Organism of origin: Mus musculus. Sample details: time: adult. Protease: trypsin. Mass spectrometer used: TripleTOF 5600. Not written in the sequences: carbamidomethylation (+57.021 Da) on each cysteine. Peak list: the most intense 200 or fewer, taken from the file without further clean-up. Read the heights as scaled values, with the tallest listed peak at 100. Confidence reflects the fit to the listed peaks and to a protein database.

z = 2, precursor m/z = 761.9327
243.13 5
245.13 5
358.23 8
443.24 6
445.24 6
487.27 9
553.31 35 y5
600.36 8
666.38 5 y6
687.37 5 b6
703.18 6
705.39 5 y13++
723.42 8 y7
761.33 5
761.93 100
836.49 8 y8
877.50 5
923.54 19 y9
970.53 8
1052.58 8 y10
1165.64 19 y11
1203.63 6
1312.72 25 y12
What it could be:
1. IPFLESLGLPSPPR, 99%
Theoretical neutral mass: 1521.8555 Da
Bond coverage: 9 of 13
Source protein: Anion exchange protein (Slc4a4, E9Q8N8)
Protein positions: 1050-1063
Order taken from the database: P10-R14